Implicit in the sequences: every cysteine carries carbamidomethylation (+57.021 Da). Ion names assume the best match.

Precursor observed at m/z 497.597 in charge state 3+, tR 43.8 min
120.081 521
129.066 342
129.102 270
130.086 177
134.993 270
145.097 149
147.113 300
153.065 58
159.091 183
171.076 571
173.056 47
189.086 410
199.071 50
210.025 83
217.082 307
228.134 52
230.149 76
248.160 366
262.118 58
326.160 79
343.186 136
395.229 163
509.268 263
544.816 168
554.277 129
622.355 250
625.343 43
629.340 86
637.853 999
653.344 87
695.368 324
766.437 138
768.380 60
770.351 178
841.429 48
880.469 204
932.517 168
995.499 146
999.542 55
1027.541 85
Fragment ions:
y1 +K 147.113
y2 +T 248.160
y3 +F 395.229
y4 +N 509.268
y5 +L 622.355
y8 +PNV 932.517
y9^2 +R 544.816
y10^2 +W 637.853
y11^2 +D 695.368
b2 +TD 217.082
b6 770.351
y1-H2O 129.102
y1-NH3 130.086
y2-H2O 230.149
y10-NH3^2 629.340
b2-H2O 199.071
a2 189.086
int(LN) 228.134
int(NF) 262.118
int(WR) 343.186
imm F 120.081
imm W 159.091
Proposed sequence: TDWRPNVLNFTK (firm, 99%)
Modifications: none
Bonds covered: 10 of 11
Protein match: Methionine--tRNA ligase (metG, A0A9R0P668)
Species: Amycolatopsis mediterranei
Residues whose order the peaks leave open: P5-N6

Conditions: Sample origin: Amycolatopsis mediterranei S699. Sample details: material: cells. The protease used was trypsin. Instrument used: Q Exactive.